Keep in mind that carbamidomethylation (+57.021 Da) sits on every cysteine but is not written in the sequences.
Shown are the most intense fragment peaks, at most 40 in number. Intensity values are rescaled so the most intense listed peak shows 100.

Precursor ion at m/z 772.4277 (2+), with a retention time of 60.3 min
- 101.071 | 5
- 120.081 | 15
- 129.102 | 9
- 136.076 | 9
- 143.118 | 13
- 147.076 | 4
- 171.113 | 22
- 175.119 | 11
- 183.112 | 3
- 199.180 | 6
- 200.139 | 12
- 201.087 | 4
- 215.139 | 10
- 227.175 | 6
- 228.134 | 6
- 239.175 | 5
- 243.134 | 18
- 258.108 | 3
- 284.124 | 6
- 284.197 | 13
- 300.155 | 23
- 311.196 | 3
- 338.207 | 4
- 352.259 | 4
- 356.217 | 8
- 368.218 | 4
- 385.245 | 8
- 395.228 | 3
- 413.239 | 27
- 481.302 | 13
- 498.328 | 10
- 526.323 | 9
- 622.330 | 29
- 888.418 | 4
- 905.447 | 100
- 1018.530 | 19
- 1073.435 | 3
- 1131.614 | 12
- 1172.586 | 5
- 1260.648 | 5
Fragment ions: y8 = 905.45, y5 = 622.33, b4 = 413.24, int. GLE = 300.16, b2 = 171.11, y9 = 1018.53, int. LE = 243.13, b3 = 284.20, a2 = 143.12, y10 = 1131.61, y1 = 175.12, int. LE-CO = 215.14, a5 = 498.33, immonium Y = 136.08, b5 = 526.32, a4 = 385.25, int. LEL = 356.22, int. LL = 227.18, int. LL-CO = 199.18, int. PAD = 284.12, y11 = 1260.65, immonium Q = 101.07, y8-NH3 = 888.42, int. LEL-H2O = 338.21, b4-H2O = 395.23
Likeliest peptide: IGLELLPADQGVYR [99%]
Calculated mass: 1542.8406 Da; Error: +0.2 ppm; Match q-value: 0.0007; From protein: DUF1997 domain-containing protein (Synpcc7942_0072, Q31S65); Protein positions: 96-109; Protein's organism: Synechococcus elongatus; Specificity: one end was not made by the enzyme

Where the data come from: The sample is from Synechococcus elongatus PCC 7942 = FACHB-805. For digestion, trypsin was used. Measured on Q Exactive.